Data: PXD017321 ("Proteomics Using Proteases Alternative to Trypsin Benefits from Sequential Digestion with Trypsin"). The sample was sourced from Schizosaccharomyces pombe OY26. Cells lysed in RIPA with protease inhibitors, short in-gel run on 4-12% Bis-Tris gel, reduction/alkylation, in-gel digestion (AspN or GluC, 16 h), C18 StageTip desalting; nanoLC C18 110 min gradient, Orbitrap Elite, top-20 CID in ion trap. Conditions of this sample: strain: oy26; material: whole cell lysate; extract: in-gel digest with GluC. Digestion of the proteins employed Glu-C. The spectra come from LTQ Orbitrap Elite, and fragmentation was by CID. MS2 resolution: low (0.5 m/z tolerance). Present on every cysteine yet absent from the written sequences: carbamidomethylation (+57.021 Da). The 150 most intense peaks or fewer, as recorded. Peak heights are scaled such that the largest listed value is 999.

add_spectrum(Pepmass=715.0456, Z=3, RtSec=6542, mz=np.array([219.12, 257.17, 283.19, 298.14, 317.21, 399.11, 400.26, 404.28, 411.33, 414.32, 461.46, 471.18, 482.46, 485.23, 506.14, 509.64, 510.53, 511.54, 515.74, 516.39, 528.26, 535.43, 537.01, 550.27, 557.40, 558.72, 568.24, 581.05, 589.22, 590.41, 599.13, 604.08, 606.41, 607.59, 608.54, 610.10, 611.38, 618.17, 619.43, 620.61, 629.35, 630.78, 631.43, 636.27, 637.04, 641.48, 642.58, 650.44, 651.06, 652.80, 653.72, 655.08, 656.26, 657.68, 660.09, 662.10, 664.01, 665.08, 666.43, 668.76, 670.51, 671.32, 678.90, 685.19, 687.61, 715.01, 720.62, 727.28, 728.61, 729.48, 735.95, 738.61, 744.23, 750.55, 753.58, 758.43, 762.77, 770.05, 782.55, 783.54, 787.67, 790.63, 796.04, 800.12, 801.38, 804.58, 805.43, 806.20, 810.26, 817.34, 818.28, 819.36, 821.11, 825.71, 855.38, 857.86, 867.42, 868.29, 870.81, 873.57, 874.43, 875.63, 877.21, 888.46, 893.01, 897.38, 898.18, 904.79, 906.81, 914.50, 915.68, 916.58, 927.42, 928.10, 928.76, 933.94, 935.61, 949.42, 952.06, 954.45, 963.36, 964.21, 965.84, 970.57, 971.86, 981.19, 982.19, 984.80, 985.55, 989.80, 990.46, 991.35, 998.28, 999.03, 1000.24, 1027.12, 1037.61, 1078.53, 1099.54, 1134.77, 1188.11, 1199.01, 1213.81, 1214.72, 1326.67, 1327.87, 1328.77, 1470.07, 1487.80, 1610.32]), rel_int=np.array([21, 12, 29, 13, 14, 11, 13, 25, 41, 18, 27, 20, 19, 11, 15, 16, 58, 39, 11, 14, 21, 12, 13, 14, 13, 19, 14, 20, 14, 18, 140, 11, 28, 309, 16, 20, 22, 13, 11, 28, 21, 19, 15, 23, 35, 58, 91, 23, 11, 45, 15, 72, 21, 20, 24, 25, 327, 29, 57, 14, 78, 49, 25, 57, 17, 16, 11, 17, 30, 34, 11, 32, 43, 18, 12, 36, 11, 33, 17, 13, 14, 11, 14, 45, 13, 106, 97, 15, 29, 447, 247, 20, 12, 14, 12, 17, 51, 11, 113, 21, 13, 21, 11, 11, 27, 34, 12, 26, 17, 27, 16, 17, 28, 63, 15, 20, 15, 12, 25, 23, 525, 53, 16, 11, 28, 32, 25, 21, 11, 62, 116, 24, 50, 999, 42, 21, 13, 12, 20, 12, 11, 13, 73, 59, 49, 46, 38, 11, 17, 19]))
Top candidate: ALLLVFANKQDLPNAMNAAE, 99%
Modified residues: none | Molecular formula: C95H155N25O29S | Calculated mass: 2142.1143 Da | Mass error: +0.3 ppm | Cleavages seen: 11 of 19 | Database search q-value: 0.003 | Source protein: ADP-ribosylation factor 1 (arf1, P36579) | Residues: 119-138 | Precursor neutral mass: 2142.115 Da | Termini: one end was not made by the enzyme | Order not shown by the fragments: A1-L4, N8-D11, P13-N14, N17-A18
Peak assignments: b19²⁺ at 999.03, b18²⁺ at 963.36, y8 or y15²⁺ at 817.34, b12²⁺ at 664.01, b11²⁺ at 607.59, b19-NH3²⁺ at 990.46, b16²⁺ at 870.81, b15²⁺ at 804.58, y12-H2O²⁺ at 642.58, b11 at 1213.81, b11 M+1 at 1214.72, b5 at 510.53, y14²⁺ at 744.23, b4 at 411.33, b7 at 728.61, y6 at 606.41, y4 at 404.28, y2 at 219.12, b6 at 657.68